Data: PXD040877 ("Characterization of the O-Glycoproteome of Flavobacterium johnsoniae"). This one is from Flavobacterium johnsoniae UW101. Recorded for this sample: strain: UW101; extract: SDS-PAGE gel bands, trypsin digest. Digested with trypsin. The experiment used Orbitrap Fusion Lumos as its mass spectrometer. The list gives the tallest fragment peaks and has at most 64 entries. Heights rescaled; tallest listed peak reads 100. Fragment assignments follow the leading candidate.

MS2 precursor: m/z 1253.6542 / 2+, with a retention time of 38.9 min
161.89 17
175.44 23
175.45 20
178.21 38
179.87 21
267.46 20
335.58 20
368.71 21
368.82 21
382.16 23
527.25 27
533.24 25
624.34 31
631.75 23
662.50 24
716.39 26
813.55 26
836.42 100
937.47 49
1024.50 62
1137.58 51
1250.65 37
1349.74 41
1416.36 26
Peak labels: 624.34 y5; 836.42 y7; 937.47 y8; 1024.50 y9; 1137.58 y10; 1250.65 y11; 1349.74 y12; 716.39 b7; 527.25 internal PDSNI
Sequence: VVTTSDLANQQVILSTPDSNIYK
Estimated confidence: strong
Mods: none; Elemental formula: C109H180N28O39; Mass error: -1.0 ppm; Backbone bonds with an ion: 8 of 22; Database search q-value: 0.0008; Source protein: Fibronectin, type III domain protein (Fjoh_0621, A5FMB7); Protein's organism: Flavobacterium johnsoniae; Observed mass: 2505.294 Da; Termini: one end was not made by the enzyme